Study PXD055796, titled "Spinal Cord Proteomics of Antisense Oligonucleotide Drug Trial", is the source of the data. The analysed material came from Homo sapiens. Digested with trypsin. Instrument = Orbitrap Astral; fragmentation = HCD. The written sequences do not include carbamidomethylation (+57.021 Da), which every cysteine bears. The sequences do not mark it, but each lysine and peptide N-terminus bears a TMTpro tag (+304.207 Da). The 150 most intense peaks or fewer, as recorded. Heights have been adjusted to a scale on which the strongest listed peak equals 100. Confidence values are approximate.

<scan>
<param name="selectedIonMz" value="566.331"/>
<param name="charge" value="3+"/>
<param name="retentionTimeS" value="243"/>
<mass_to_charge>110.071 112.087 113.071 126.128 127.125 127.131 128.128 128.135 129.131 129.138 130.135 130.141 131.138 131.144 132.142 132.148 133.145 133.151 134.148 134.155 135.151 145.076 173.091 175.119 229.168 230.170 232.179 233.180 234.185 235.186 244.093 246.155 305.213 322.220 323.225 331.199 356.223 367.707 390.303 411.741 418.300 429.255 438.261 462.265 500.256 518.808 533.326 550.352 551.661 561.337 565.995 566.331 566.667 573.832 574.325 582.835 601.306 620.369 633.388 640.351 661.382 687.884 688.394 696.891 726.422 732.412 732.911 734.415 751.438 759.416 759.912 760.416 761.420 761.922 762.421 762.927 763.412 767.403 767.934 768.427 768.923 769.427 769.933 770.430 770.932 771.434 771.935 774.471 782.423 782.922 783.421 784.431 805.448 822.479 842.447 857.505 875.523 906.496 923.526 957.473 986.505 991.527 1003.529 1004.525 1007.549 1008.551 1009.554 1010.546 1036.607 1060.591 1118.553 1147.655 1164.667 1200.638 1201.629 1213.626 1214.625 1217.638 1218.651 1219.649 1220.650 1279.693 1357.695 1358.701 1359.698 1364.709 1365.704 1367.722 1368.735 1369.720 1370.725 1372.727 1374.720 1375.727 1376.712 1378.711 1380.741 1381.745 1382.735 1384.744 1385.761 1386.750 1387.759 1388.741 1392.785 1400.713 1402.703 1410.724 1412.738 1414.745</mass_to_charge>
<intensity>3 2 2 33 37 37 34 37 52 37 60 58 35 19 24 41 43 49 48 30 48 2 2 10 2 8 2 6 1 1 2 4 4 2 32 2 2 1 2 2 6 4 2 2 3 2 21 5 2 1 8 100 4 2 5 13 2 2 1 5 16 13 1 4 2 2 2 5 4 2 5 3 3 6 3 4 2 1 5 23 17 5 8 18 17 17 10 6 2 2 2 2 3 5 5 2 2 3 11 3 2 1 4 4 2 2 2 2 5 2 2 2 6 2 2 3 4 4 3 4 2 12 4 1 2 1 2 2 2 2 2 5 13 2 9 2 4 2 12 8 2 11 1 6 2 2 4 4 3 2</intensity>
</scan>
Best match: IDQLQGTWK
P(correct): 85%
Lower-ranked matches: none in contention
Theoretical neutral mass: 1695.9805 Da | Matched intensity: 66% | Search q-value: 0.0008 | From protein: Fatty acid-binding protein 12 (FABP12, A6NFH5) | Residues: 2-10 | Order not shown by the fragments: Q5-T7, W8-K9
Peaks accounted for: prec+++ = 566.331, reporter = 130.135, reporter = 130.141, reporter = 129.131, reporter = 133.151, reporter = 135.151, reporter = 134.148, reporter = 133.145, reporter = 132.148, reporter = 129.138, reporter = 127.125, reporter = 127.131, reporter = 128.135, reporter = 131.138, reporter = 128.128, reporter = 126.128, reporter = 134.155, reporter = 132.142, b2+ = 533.326, reporter = 131.144, b3+ = 661.382, y7++ = 582.835, y8+ = 1279.693, y5+ = 923.526, y7+ = 1164.667, b4+ = 774.471, b1+ = 418.300, y8++ = 640.351, y7-NH3++ = 574.325, y6+ = 1036.607, cleaved tag = 305.213, prec+++ M+1 = 566.667, y5-NH3+ = 906.496, a1+ = 390.303, y6++ = 518.808, y7-H2O++ = 573.832, b7+ = 1060.591, y5++ = 462.265, y2-NH3+ = 620.369, a3+ = 633.388